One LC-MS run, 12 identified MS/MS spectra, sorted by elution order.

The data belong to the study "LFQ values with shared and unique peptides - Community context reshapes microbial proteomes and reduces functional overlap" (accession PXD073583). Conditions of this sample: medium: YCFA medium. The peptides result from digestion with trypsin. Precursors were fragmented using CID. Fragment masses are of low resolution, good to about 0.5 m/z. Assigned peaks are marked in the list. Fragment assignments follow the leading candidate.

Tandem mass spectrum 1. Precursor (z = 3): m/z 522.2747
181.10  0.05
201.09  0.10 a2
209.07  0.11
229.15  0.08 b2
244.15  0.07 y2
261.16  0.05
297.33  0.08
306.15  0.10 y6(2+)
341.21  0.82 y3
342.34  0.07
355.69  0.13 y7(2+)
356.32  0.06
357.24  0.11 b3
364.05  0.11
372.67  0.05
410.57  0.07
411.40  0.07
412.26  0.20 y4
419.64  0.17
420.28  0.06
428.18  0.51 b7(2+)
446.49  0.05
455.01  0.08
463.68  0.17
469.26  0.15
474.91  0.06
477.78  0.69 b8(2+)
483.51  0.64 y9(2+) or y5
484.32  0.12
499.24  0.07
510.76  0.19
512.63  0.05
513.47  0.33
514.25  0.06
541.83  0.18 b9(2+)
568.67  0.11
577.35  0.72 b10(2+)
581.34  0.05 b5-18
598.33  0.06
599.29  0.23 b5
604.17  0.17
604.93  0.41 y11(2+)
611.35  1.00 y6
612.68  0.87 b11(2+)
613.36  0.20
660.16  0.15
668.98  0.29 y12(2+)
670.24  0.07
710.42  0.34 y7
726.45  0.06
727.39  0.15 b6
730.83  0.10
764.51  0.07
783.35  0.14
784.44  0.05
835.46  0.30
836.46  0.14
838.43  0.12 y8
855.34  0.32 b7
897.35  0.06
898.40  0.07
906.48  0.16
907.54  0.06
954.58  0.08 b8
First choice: DIQNQQQVQAAPPK - almost certain
Bonds covered: 10 of 13
Source protein: Zinc-ribbon domain-containing protein (SAMN02745229_02999, A0A1M6AQR2)

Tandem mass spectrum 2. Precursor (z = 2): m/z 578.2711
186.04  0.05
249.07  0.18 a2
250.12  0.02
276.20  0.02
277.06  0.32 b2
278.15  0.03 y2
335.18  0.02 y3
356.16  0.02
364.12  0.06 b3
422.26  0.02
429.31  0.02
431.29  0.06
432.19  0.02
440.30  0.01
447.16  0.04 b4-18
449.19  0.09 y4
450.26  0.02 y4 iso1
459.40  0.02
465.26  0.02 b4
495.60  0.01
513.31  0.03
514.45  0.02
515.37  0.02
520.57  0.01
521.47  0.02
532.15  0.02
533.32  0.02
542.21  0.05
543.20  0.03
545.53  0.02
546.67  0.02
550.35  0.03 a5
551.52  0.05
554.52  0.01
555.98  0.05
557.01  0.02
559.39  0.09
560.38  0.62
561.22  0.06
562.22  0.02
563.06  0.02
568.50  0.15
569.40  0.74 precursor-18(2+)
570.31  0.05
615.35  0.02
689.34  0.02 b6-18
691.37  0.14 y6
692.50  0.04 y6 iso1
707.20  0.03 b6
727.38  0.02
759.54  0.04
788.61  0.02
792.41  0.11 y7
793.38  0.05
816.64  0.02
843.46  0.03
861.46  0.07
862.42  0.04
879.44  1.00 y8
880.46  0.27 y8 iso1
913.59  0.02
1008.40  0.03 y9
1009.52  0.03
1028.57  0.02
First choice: FESTLENGMK - almost certain
Bonds covered: 7 of 9
Source protein: Alanine--tRNA ligase (alaS, A0A1M5ZIY5)

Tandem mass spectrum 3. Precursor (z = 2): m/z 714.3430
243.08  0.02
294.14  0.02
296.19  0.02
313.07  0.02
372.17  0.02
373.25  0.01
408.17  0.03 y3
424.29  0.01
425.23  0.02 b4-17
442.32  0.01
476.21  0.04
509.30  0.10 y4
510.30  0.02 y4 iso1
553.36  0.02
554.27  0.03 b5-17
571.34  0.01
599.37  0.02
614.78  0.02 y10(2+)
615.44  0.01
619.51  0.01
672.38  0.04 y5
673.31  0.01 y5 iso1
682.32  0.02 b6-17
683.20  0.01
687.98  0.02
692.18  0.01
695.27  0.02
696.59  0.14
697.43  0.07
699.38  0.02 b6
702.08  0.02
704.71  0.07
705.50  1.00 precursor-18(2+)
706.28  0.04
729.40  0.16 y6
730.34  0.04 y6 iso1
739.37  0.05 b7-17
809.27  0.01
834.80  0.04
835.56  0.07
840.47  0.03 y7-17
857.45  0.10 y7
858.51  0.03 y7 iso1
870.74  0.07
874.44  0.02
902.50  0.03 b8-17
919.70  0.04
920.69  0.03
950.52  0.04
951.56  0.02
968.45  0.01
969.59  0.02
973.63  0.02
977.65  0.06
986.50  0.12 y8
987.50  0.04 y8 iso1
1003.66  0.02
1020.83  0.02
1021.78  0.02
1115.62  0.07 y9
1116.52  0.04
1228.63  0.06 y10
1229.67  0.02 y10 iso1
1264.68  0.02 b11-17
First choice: QALEEQGYTNFK - almost certain
Bonds covered: 8 of 11
Source protein: Histidine--tRNA ligase (SAMN02745229_01537, A0A1M5YJ77)

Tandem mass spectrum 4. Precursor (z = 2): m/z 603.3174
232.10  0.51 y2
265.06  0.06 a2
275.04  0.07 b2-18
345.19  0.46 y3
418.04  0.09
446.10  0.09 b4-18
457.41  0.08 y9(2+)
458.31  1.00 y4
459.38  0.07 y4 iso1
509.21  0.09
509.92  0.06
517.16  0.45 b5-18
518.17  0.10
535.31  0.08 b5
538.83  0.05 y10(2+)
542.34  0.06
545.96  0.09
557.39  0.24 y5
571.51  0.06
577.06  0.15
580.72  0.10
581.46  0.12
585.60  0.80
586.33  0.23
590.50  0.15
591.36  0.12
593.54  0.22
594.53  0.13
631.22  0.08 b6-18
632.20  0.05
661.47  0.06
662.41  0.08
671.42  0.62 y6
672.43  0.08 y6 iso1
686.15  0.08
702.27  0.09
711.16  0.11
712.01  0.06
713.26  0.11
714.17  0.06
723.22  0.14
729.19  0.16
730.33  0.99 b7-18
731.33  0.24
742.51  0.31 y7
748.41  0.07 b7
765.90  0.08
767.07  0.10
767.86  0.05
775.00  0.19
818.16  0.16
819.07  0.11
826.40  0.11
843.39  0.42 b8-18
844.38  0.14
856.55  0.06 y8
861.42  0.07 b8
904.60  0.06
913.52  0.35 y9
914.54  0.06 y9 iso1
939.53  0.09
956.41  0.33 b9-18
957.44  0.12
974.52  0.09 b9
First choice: EYGNANVLLGR - almost certain
Bonds covered: 9 of 10
Source protein: Cytosol non-specific dipeptidase (SAMN02745229_01501, A0A1M5YJ88)

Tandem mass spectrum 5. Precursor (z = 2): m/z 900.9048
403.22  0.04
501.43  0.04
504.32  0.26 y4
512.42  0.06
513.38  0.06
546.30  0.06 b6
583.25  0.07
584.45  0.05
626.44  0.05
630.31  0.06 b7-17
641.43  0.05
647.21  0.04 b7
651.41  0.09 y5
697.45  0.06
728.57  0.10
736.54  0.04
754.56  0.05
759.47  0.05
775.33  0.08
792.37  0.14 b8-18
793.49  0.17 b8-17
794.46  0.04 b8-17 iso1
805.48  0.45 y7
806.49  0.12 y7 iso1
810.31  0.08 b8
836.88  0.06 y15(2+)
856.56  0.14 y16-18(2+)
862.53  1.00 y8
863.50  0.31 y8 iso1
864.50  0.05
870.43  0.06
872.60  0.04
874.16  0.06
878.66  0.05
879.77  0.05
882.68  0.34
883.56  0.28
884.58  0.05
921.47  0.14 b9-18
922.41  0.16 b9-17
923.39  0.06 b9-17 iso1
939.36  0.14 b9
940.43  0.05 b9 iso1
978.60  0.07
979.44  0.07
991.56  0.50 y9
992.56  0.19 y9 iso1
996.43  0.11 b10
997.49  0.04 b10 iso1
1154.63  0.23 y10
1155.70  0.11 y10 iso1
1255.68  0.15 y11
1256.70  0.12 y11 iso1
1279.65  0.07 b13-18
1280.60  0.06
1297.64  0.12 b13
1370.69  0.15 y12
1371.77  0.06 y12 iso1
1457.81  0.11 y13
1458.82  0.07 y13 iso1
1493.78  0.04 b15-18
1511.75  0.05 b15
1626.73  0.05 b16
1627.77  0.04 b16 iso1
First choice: AGNTSDTYEGPGFTIDR - almost certain
Bonds covered: 12 of 16
Source protein: Ig-like domain (Group 3) (SAMN02745229_03264, A0A1M6C3D4)

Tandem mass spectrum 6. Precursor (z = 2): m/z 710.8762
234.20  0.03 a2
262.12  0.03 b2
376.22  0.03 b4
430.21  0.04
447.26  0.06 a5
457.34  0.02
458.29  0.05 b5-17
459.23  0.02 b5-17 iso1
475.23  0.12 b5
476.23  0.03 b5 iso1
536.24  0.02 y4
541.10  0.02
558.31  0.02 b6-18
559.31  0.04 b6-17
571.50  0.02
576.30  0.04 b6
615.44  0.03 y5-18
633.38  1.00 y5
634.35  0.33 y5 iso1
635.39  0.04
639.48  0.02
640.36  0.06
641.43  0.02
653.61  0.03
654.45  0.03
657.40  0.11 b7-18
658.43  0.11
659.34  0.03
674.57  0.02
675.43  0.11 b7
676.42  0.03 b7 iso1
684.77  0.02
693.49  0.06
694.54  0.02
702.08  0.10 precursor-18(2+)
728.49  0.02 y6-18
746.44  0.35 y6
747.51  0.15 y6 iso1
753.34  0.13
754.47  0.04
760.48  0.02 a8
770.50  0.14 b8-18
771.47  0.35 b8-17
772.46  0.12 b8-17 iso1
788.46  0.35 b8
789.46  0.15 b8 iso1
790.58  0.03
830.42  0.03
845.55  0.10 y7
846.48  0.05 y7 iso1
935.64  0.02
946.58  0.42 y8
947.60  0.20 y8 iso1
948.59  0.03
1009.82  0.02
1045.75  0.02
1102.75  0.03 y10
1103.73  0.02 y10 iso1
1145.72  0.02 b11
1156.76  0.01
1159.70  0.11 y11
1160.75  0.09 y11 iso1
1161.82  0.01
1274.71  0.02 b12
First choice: NFGGVTVLPPYEK - almost certain
Bonds covered: 10 of 12
Source protein: Glucose-1-phosphate adenylyltransferase (glgC, A0A1M5XXM6)

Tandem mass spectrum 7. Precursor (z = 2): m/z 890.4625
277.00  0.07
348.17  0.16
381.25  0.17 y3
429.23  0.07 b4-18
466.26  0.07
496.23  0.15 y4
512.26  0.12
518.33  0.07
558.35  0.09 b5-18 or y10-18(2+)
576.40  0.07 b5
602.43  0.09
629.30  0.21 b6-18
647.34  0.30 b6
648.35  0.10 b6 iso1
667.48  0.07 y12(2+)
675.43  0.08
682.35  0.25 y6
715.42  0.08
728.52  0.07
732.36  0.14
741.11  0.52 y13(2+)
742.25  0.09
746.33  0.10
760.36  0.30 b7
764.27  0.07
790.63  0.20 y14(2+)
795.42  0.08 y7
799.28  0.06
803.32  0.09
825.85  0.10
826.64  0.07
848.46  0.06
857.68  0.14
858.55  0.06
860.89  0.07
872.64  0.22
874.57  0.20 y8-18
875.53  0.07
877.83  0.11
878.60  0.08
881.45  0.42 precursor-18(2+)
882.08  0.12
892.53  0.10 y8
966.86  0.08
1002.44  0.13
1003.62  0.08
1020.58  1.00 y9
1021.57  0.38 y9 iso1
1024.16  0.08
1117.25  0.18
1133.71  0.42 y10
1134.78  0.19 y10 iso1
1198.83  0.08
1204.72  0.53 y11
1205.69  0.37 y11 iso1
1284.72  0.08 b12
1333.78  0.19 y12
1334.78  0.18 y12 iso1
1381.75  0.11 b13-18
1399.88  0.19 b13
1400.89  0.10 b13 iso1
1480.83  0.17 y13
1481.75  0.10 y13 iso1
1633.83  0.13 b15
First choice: EAVFEAIKPLGEDYAK - almost certain
Bonds covered: 12 of 15
Source protein: Oligopeptidase F (SAMN02745229_00304, A0A1M5QH76)

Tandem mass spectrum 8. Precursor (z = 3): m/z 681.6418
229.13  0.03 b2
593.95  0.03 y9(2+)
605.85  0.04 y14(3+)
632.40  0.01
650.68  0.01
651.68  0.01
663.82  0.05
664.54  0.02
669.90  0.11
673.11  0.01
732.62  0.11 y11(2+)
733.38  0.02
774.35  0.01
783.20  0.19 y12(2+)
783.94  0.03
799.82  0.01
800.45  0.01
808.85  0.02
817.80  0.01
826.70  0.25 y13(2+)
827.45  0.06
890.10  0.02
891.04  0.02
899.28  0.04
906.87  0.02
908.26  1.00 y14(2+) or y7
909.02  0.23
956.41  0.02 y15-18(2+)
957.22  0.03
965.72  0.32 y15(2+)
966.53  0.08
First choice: IDYSTYNYDYLSHNFK - almost certain
Bonds covered: 6 of 15
Source protein: Zinc-ribbon domain-containing protein (SAMN02745229_03081, A0A1M6B3I8)

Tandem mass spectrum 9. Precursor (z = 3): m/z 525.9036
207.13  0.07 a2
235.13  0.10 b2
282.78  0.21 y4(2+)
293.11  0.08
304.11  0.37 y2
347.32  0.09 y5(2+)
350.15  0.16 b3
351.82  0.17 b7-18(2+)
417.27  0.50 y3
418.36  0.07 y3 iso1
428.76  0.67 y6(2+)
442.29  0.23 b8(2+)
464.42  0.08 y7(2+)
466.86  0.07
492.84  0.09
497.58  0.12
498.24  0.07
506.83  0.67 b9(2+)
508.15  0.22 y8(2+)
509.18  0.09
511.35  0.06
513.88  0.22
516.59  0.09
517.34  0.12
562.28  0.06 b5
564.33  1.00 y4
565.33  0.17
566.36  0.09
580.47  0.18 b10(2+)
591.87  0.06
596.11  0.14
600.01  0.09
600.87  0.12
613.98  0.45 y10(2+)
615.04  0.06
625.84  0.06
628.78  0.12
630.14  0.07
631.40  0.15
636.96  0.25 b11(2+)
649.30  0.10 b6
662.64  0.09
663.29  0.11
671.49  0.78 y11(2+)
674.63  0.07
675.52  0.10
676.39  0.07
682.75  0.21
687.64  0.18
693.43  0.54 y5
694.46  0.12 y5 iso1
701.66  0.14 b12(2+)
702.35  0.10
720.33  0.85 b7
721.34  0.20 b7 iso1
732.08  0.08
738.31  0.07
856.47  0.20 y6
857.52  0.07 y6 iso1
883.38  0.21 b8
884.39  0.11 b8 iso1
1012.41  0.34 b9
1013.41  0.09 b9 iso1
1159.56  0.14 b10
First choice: AYDPDSAYEFLER - almost certain
Bonds covered: 10 of 12
Source protein: Helicase HerA-like C-terminal domain-containing protein (SAMN02745229_01983, A0A1M5Z3N8)

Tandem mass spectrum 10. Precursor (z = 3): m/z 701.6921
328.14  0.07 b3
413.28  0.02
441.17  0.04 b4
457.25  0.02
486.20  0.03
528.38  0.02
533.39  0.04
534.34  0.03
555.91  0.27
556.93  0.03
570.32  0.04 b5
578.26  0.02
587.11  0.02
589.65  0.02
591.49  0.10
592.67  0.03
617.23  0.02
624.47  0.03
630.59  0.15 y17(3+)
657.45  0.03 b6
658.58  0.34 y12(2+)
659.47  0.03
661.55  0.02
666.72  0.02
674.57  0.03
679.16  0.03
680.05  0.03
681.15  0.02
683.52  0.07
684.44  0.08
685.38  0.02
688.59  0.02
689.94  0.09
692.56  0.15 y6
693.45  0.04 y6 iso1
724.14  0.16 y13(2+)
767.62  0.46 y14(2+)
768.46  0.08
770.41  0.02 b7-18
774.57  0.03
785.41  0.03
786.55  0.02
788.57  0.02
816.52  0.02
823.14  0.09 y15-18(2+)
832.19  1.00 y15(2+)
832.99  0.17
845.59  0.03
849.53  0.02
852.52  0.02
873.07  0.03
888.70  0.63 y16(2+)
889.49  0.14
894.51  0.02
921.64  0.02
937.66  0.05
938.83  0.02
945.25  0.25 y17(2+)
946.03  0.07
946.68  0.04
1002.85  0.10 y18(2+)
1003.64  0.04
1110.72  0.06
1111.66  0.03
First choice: VDIIESMPEALRGEESLSK - almost certain
Bonds covered: 8 of 18
Source protein: 16S rRNA (Cytosine967-C5)-methyltransferase (SAMN02745229_03810, A0A1M6EXP0)

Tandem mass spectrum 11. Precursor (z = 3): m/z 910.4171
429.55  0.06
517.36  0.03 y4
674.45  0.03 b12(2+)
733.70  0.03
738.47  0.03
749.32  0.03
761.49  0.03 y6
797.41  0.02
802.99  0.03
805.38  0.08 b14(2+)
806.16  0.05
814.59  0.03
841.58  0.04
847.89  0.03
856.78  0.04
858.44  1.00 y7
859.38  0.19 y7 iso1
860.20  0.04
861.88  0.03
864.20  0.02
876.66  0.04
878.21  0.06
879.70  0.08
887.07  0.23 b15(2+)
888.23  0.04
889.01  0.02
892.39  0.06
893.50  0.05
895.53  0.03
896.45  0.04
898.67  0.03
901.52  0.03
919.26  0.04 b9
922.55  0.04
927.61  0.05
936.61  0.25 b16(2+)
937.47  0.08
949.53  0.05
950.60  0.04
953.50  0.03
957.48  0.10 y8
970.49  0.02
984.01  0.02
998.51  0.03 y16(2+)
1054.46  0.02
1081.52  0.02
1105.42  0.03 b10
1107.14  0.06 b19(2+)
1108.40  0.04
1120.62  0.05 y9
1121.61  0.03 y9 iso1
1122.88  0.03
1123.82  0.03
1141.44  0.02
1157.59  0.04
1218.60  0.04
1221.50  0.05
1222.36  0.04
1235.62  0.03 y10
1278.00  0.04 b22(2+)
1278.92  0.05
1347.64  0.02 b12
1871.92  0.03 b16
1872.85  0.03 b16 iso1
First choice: GMVEDSDGKWIEFDYVPDETQIR - almost certain
Bonds covered: 11 of 22
Source protein: Cobalamin synthesis protein cobW C-terminal domain-containing protein (SAMN02745229_00430, A0A1M5SXG7)

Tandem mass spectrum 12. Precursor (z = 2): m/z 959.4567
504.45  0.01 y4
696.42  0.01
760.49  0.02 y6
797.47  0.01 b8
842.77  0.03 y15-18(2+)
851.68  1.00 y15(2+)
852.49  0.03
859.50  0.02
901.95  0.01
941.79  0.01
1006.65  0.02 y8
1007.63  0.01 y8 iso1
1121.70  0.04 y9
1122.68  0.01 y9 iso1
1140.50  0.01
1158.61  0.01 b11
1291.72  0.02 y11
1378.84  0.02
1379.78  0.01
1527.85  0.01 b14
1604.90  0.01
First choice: DTPPESGIDFVQQLEDK - almost certain
Bonds covered: 7 of 16
Source protein: 2,3-bisphosphoglycerate-independent phosphoglycerate mutase (gpmI, A0A1M5QFC0)